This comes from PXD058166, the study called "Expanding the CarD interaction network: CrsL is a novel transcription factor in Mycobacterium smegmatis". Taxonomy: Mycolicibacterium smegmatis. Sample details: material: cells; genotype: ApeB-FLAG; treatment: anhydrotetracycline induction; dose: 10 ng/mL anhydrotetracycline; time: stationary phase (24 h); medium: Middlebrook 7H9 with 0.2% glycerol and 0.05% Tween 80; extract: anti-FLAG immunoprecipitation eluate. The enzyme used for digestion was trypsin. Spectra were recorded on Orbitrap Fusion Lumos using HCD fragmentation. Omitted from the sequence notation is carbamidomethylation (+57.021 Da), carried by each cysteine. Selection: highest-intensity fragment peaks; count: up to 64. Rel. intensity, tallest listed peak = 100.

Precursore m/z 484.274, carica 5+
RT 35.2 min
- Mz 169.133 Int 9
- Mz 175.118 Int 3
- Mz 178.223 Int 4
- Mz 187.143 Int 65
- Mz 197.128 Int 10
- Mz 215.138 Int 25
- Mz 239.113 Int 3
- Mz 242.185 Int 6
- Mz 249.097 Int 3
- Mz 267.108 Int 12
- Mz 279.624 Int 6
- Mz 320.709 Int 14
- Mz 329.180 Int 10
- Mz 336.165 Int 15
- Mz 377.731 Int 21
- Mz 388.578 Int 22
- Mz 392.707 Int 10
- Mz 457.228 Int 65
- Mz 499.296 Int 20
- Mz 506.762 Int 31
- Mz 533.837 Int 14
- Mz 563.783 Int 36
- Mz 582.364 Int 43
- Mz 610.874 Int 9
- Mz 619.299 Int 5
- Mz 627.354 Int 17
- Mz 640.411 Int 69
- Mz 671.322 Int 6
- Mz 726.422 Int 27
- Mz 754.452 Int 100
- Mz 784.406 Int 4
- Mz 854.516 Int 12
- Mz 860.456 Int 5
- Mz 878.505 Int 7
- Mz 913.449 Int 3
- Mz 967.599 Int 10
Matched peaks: 457.23 -> b(8)²⁺, 582.36 -> y(10)²⁺, 563.78 -> b(10)²⁺, 506.76 -> b(9)²⁺, 726.42 -> y(6), 388.58 -> y(10)³⁺, 499.30 -> y(4), 627.35 -> y(5), 336.17 -> b(6)²⁺, 533.84 -> y(9)²⁺, 854.52 -> y(7), 267.11 -> b(2), 967.60 -> y(8), 392.71 -> b(7)²⁺, 197.13 -> internal PV, 610.87 -> y(11)²⁺, 169.13 -> internal PV-CO, 279.62 -> b(5)²⁺, 242.19 -> internal LK, 671.32 -> b(6), 619.30 -> b(12)-NH3²⁺, 784.41 -> b(7), 249.10 -> b(2)-H2O, 239.11 -> a(2), 175.12 -> y(1), 913.45 -> b(8)
Candidate: HEPGHLIEVNAGPVLKVQPNLR (confidence 99%)
PTMs: none
Molecular formula: C108H177N33O30
Monoisotopic mass: 2416.3339 Da
Backbone bonds with an ion: 16 of 21
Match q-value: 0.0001
Protein: Probable M18 family aminopeptidase 2 (apeB, I7FLC6)
Protein's organism: Mycolicibacterium smegmatis
Neutral mass: 2416.334 Da
Residues the ladder does not order: H1-E2, P3-H5, P19-L21